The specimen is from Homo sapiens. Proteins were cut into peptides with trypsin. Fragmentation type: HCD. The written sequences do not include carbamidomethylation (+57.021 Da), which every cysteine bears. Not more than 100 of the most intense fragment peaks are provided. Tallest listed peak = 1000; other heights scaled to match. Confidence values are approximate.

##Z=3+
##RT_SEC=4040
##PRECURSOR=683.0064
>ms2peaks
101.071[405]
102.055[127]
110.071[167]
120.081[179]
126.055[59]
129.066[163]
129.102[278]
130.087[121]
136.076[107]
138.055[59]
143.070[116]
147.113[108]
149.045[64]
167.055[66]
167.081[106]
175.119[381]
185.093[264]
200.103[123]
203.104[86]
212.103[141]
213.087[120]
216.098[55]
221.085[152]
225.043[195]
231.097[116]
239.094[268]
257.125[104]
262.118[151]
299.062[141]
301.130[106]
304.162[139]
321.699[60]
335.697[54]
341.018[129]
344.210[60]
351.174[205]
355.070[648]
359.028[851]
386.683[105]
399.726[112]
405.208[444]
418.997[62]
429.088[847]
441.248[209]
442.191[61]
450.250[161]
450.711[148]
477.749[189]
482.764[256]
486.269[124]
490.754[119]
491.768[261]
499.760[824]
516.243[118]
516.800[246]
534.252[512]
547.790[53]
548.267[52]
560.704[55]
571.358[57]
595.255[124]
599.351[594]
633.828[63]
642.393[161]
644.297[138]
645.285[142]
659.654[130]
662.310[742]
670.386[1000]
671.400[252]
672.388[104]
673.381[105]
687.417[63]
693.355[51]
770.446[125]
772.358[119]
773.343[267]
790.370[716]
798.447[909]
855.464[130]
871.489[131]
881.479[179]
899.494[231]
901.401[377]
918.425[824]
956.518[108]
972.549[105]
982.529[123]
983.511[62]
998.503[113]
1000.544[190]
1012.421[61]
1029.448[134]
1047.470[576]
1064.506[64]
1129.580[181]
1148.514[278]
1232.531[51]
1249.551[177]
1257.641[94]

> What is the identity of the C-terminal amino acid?
Arginine, i.e. R.

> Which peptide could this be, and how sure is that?
LRESLAQTTEQQQETER
Estimated probability: 99%

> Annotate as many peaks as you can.
101.071 = imm. Q | 102.055 = imm. E | 175.119 = y1 | 185.093 = int. TT-H2O | 200.103 = int. AQ | 203.104 = int. TT | 213.087 = int. TE-H2O | 231.097 = int. TE | 257.125 = int. QQ | 304.162 = y2 | 335.697 = b6²⁺ | 386.683 = y6-H2O²⁺ | 399.726 = b7²⁺ | 405.208 = y3 | 441.248 = b8-H2O²⁺ | 450.250 = b8²⁺ | 450.711 = y7-H2O²⁺ | 486.269 = b4 | 491.768 = b9-H2O²⁺ | 516.243 = y4-H2O | 534.252 = y4 | 571.358 = a5 | 599.351 = b5 | 642.393 = a6 | 644.297 = y5-H2O | 645.285 = y5-NH3 | 662.310 = y5 | 670.386 = b6 | 693.355 = b12²⁺ | 770.446 = a7 | 772.358 = y6-H2O | 773.343 = y6-NH3 | 790.370 = y6 | 798.447 = b7 | 881.479 = b8-H2O | 899.494 = b8 | 901.401 = y7-NH3 | 918.425 = y7 | 972.549 = a9 | 982.529 = b9-H2O | 983.511 = b9-NH3 | 1000.544 = b9 | 1029.448 = y8-H2O | 1047.470 = y8 | 1129.580 = b10 | 1148.514 = y9 | 1232.531 = y10-NH3 | 1249.551 = y10 | 1257.641 = b11

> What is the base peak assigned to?
m/z 670.386 is due to b6, that is, the first 6 residues (LRESLA), charge 1+.

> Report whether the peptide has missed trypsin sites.
Missed after R2; count 1.

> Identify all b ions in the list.
b4, b5, b6, b7, b8, b9, b10, b11 and b12.